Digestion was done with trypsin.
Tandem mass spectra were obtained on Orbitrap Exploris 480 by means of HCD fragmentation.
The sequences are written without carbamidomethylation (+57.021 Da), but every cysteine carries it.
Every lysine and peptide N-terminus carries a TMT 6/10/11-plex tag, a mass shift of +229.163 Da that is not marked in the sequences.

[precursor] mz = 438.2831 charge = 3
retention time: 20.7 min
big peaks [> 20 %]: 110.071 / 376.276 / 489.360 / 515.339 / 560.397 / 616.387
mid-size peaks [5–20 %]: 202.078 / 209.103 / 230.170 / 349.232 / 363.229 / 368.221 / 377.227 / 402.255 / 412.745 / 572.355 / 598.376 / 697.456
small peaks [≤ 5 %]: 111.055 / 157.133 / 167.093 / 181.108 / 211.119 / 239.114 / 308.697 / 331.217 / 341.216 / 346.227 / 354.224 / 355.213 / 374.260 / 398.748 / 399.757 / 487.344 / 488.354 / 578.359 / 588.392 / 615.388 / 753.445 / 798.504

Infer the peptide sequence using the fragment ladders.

The precursor's neutral mass is 1311.827 Da, given m/z 438.2831 and charge 3+.

y-ion series, C-terminus onward, starting at 19.018 (water plus a proton):
y1 376.276: +357.258 = K(+229.16)
y2 489.360: +113.084 = L/I
y3 560.397: +71.037 = A
y4 697.456: +137.059 = H
y5 798.504: +101.048 = T
Remaining mass between the last y ion and MH+: 514.33 = a stretch that the mass alone does not identify

b-ion ladder, read starting at the N-terminus, from a single proton (1.007):
b1 331.217: +330.210 = T with the terminal +229.16
b2 402.255: +71.038 = A
b3 515.339: +113.084 = L/I
b4 616.387: +101.048 = T
b5 753.445: +137.058 = H
MH+ minus water minus the last b ion: 541.38 = a stretch that the mass alone does not identify

The matched peptide is TAITHAIK, calculated mass 1311.828 Da. These steps cannot tell L from I.

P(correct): 99%
Identified fragments: 110.07 = H immonium; 181.11 = internal-HA-CO; 209.10 = internal-HA; 211.12 = internal-TH-CO; 230.17 = intact tag; 239.11 = internal-TH; 331.22 = b1; 349.23 = y4++; 368.22 = b5-H2O++; 374.26 = a2; 376.28 = y1; 377.23 = b5++; 399.76 = y5++; 402.26 = b2; 412.75 = b6++; 487.34 = a3; 489.36 = y2; 515.34 = b3; 560.40 = y3; 588.39 = a4; 598.38 = b4-H2O; 616.39 = b4; 697.46 = y4; 753.45 = b5; 798.50 = y5